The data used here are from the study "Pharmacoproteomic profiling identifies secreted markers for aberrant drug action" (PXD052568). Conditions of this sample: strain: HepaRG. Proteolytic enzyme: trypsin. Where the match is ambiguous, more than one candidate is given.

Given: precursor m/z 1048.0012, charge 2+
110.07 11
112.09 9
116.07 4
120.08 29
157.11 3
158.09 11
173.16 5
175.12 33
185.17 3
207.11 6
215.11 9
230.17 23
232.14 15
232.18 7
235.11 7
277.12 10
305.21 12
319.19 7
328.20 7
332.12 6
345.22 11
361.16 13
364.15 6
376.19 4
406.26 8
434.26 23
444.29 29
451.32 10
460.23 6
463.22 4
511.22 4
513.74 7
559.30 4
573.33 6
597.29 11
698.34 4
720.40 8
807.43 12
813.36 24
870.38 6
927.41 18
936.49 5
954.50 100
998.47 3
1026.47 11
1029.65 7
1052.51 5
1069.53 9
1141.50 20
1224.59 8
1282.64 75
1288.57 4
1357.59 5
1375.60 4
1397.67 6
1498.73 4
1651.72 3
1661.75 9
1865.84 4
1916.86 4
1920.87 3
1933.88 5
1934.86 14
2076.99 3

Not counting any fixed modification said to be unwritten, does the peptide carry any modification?
Yes, this peptide carries a TMTpro tag on the N-terminus and dioxidation on M2.

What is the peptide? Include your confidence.
(+304.21)-EM(+31.99)TDGGVDFSFEVIGR
How sure: 90%

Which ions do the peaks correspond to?
m/z 112.09: R-NH3 immonium
m/z 120.08: F immonium
m/z 158.09: y1-NH3
m/z 175.12: y1
m/z 207.11: int. FS-CO
m/z 215.11: y2-NH3
m/z 232.14: y2
m/z 235.11: int. FS
m/z 277.12: int. FE
m/z 305.21: cleaved tag
m/z 328.20: y3-NH3
m/z 345.22: y3
m/z 364.15: int. SFE
m/z 376.19: int. FEV
m/z 406.26: a1
m/z 434.26: b1
m/z 444.29: y4
m/z 463.22: int. SFEV
m/z 511.22: int. FSFE
m/z 573.33: y5
m/z 597.29: b2
m/z 698.34: b3
m/z 720.40: y6
m/z 807.43: y7
m/z 813.36: b4
m/z 870.38: b5
m/z 927.41: b6
m/z 936.49: y8-H2O
m/z 954.50: y8
m/z 998.47: a7
m/z 1026.47: b7
m/z 1052.51: y9-NH3
m/z 1069.53: y9
m/z 1141.50: b8
m/z 1282.64: y12
m/z 1288.57: b9
m/z 1357.59: b10-H2O
m/z 1375.60: b10
m/z 1397.67: y13
m/z 1498.73: y14
m/z 1651.72: b12
m/z 1661.75: y15

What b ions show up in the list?
b1, b2, b3, b4, b5, b6, b7, b8, b9, b10 and b12.

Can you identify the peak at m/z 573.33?
m/z 573.33 is y5: the last 5 residues (EVIGR), charge 1+.

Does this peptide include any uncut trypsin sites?
Count: 0.

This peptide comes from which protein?
Alcohol dehydrogenase 1A (ADH1A, P07327), residues 257 to 272 (shared; other genes: 2).